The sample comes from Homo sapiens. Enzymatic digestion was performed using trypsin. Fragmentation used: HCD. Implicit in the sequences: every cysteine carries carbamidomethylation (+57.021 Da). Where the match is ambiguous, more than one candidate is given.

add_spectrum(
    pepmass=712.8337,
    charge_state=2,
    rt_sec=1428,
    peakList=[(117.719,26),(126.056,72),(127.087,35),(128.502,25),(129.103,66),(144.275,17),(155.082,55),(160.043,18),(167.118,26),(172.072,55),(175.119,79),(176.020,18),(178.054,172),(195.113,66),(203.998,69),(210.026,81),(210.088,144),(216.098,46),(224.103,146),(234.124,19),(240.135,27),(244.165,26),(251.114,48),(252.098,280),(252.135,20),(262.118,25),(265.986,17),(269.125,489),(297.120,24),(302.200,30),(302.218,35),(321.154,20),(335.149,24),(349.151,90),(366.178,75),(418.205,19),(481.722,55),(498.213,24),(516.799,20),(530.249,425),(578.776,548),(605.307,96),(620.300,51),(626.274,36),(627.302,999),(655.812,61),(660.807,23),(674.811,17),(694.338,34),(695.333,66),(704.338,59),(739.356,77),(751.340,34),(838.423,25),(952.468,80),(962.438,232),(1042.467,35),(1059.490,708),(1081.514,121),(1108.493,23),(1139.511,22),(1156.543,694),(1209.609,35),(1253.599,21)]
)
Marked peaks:
175.119 → y1
418.205 → y3
620.300 → y5
751.340 → y6
962.438 → y8
481.722 → y8^2
1059.490 → y9
530.249 → y9^2
1156.543 → y10
578.776 → y10^2
1253.599 → y11
627.302 → y11^2
655.812 → y12^2
172.072 → b2
269.125 → b3
366.178 → b4
1042.467 → y9-NH3
1139.511 → y10-NH3
251.114 → b3-H2O
252.098 → b3-NH3
349.151 → b4-NH3
127.087 → internal GP-CO
155.082 → internal GP
167.118 → internal PP-CO
195.113 → internal PP
216.098 → internal TN
252.135 → internal GPP
Candidates, best first:
#1 NGPPPPNMTTNER	99%
Modified residues: none | Molecular formula: C58H93N19O21S | Theoretical neutral mass: 1423.6514 Da | Backbone bonds with an ion: 9 of 12 | Taxon: Homo sapiens | Neutral mass: 1423.653 Da | Order not shown by the fragments: P6-N7, N11-E12